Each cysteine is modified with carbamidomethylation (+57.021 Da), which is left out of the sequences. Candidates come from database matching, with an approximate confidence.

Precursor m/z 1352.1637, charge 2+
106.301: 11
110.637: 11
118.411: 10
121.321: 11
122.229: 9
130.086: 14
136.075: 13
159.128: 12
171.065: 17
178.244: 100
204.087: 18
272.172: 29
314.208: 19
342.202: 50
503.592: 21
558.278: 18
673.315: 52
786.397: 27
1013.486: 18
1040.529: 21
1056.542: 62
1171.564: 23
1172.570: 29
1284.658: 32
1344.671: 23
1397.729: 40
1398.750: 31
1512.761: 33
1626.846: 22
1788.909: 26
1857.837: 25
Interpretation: LDLLSEDEYLDILDNRLPEGNEK
Confidence in the match: 90%
Molecular formula: C117H187N29O44
Explained intensity: 48%
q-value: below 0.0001
Protein: DNA-directed RNA polymerase subunit beta' (rpoC, A0A2G9IHY2)
Species: Prevotella intermedia
Stretches of unproven order: L1-L3, L4-E8, Y9-L10, N15-L17, P18-K23
Identified fragments:
- y(6), 673.315
- y(9) +NRL, 1056.542
- y(10) +D, 1171.564
- y(11) +L, 1284.658
- y(12) +I, 1397.729
- y(13) +D, 1512.761
- y(15) +YL, 1788.909
- b(3) +LDL, 342.202
- y(1)-NH3, 130.086
- y(20)-H2O++, 1172.570
- a(3), 314.208
- Imm-Y, 136.075

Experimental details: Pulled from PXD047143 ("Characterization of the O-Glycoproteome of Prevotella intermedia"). Species of origin: Prevotella intermedia ATCC 25611 = DSM 20706. Conditions of this sample: strain: ATCC 25611. Peptides were produced with trypsin as the protease. Instrument of acquisition: Orbitrap Fusion Lumos.